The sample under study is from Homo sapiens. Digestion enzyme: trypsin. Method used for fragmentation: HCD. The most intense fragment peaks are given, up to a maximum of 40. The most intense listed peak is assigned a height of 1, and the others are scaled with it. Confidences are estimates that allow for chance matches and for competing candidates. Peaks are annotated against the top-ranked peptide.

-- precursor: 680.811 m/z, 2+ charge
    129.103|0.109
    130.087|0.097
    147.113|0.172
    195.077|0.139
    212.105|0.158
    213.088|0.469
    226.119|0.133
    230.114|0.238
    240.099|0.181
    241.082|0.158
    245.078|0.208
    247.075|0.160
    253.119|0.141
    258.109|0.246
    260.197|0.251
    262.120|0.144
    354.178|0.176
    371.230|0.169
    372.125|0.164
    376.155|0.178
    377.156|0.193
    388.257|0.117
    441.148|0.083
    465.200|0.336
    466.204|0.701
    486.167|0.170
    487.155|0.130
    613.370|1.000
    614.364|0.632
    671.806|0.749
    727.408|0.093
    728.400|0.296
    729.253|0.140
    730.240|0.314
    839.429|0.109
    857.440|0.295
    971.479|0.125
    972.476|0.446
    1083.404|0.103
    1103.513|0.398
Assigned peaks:
y1 147.113
y2 260.197
y3 388.257
y5 613.370
y6 728.400
y7 857.440
y8 972.476
y9 1103.513
b2 258.109
y1-H2O 129.103
y1-NH3 130.087
y3-NH3 371.230
y7-H2O 839.429
b2-H2O 240.099
b2-NH3 241.082
b3-NH3 372.125
b4-H2O 486.167
b4-NH3 487.155
b6-H2O 730.240
b9-H2O 1083.404
a2 230.114
precursor-H2O(2+) 671.806
int. N(deam)P 213.088
int. PQ 226.119
int. DE 245.078
int. MD 247.075
int. PQQ 354.178
Sequence: QEMDEN(deam)PQQLK
Assignment confidence: 0.70
Lower-ranked matches: QEMDENPQ(deam)QLK, probability 0.30
Same sequence; the site is what is uncertain.
Neutral mass: 1359.607 Da